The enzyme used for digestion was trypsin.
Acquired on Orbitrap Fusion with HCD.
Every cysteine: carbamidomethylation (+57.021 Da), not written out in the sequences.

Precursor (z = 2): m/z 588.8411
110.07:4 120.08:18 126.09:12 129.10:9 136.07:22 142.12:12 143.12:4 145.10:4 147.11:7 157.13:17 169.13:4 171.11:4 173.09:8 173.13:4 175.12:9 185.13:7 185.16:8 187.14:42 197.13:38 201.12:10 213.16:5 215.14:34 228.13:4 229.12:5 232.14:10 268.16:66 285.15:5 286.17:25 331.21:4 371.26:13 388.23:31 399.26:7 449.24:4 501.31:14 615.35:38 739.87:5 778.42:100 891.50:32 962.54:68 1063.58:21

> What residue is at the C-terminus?
It is arginine (R).

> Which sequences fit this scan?
ITAIYNLGVGR (prob. 99%)

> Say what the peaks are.
778.42: y7+; 962.54: y9+; 268.16: b3-H2O+; 187.14: a2+; 197.13: b2-H2O+; 615.35: y6+; 215.14: b2+; 891.50: y8+; 388.23: y4+; 286.17: b3+; 136.07: immonium Y; 1063.58: y10+; 157.13: int AI-CO; 501.31: y5+; 371.26: a4+; 232.14: y2+; 175.12: y1+; 173.09: int TA; 185.13: int AI; 399.26: b4+; 285.15: int NLG; 331.21: y3+; 228.13: int NL; 449.24: int TAIY; 145.10: int TA-CO; 143.12: int LG-CO; 171.11: int LG

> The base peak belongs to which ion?
The m/z 778.42 peak is y7+, meaning the last 7 residues (YNLGVGR), charge 1+.

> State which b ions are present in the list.
b2, b3 and b4.